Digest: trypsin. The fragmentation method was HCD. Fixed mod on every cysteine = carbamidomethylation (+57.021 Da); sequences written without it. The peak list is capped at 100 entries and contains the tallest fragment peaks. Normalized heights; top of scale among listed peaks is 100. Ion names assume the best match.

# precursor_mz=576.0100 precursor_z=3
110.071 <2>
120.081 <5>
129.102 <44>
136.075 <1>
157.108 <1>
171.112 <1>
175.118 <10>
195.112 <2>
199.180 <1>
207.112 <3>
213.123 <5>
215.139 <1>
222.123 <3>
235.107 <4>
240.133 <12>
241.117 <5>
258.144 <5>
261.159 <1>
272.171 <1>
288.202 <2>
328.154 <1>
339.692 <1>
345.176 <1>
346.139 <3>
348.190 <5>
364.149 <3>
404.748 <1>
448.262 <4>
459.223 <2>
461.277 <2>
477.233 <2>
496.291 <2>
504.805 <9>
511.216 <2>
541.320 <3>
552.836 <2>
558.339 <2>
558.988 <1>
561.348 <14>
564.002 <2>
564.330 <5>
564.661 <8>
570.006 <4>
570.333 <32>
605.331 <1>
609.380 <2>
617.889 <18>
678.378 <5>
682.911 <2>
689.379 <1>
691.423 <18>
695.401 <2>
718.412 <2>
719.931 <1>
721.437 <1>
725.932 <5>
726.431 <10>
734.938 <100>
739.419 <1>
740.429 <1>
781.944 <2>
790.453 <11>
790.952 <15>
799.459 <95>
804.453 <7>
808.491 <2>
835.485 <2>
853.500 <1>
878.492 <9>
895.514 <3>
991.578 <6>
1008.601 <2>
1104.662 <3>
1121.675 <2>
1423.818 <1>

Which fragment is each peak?
175.118: y1; 288.202: y2; 558.339: y4; 695.401: y5; 808.491: y6; 404.748: y6^2; 895.514: y7; 448.262: y7^2; 1008.601: y8; 504.805: y8^2; 561.348: y9^2; 617.889: y10^2; 691.423: y11^2; 734.938: y12^2; 799.459: y13^2; 258.144: b2; 345.176: b3; 605.331: b5; 718.412: b6; 157.108: y1-H2O; 541.320: y4-NH3; 678.378: y5-NH3; 339.692: y5-NH3^2; 878.492: y7-NH3; 991.578: y8-NH3; 496.291: y8-NH3^2; 1104.662: y9-NH3; 552.836: y9-NH3^2; 609.380: y10-NH3^2; 682.911: y11-NH3^2; 725.932: y12-H2O^2; 726.431: y12-NH3^2; 790.453: y13-H2O^2; 790.952: y13-NH3^2; 240.133: b2-H2O; 241.117: b2-NH3; 570.006: precursor-H2O^3; 570.333: precursor-NH3^3; 207.112: internal SF-CO; 235.107: internal SF; 261.159: internal FL; 346.139: internal ESF-H2O; 348.190: internal SFL; 364.149: internal ESF; 461.277: internal SFLL; 477.233: internal ESFL; 110.071: H immonium; 120.081: F immonium

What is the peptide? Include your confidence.
KESFLLLSLHNRLR (high)

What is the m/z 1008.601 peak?
m/z 1008.601, ion y8, the last 8 residues (LSLHNRLR), charge 1+.